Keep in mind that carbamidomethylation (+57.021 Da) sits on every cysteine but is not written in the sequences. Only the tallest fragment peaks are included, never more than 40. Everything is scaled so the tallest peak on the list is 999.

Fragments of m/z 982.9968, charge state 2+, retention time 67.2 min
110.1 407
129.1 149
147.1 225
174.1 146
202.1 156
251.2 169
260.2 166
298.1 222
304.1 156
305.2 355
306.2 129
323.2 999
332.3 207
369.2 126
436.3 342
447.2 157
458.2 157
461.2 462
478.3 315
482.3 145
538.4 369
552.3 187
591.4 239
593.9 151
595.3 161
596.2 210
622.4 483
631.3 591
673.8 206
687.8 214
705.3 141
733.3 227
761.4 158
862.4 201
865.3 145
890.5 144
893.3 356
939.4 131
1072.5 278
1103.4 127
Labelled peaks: {"147.1": "y1+", "260.2": "y2+", "478.3": "y3+", "591.4": "y4+", "761.4": "y6+", "862.4": "y7+", "1072.5": "y9+", "890.5": "y14++", "323.2": "b3+", "436.3": "b4+", "596.2": "b5+", "733.3": "b6+", "893.3": "b7+", "1103.4": "b9+", "552.3": "b9++", "631.3": "b11++", "687.8": "b12++", "129.1": "y1-H2O+", "461.2": "y3-NH3+", "305.2": "b3-H2O+", "705.3": "a6+", "865.3": "a7+", "110.1": "imm(H)"}
Candidates, best first:
1. NAHICHCPITGLIW[Dioxidation]IK [90%]
Modified residues: dioxidation on W14
Bonds covered: 13 of 15
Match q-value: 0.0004
Observed mass: 1963.979 Da

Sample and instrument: The sample is from Salmonella phage SPN3US. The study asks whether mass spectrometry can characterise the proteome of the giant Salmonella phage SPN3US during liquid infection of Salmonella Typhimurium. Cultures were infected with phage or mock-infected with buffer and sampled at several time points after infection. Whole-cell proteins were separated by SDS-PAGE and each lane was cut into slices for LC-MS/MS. Experimental condition: material: cells; medium: M9CA medium with glucose. Digestion: trypsin. The measurements were made on Orbitrap Fusion Lumos. The fragment scans are low resolution (about ±0.5 m/z).